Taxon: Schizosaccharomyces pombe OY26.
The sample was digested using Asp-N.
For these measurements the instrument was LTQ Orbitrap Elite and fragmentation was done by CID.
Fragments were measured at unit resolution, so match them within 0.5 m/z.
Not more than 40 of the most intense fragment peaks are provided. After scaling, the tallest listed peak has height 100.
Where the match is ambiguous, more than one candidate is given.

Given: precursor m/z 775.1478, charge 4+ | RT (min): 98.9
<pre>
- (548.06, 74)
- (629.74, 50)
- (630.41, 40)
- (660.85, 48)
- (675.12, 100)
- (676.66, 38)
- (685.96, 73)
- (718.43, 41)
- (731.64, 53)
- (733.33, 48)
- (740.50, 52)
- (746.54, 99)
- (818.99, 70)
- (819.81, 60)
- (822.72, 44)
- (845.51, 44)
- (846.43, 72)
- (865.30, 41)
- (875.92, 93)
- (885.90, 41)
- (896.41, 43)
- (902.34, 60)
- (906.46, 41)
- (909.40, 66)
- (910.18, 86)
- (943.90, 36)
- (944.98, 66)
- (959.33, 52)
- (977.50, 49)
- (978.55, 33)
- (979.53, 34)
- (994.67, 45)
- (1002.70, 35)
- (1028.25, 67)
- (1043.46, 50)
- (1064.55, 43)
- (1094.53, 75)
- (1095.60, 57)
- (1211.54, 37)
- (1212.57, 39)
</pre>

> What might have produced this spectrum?
DDFQKVYFPAHIVEQVSPEKFKFEAV
Posterior probability: 0.99

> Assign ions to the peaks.
685.96	y18^3
733.33	b6
740.50	y6
818.99	y14^2
845.51	b14^2
875.92	y15^2
896.41	b7
909.40	b15^2
943.90	y16^2
959.33	b16^2
979.53	y17^2
1002.70	b17^2
1028.25	y18^2
1043.46	b8
1094.53	y9
1095.60	y9 iso1
1211.54	b10

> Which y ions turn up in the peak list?
y6, y9, y14, y15, y16, y17 and y18.

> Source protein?
Fatty acid synthase subunit beta (fas1, Q9UUG0), residues 887 to 912.

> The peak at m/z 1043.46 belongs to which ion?
m/z 1043.46 represents b8, namely the first 8 residues (DDFQKVYF), charge 1+.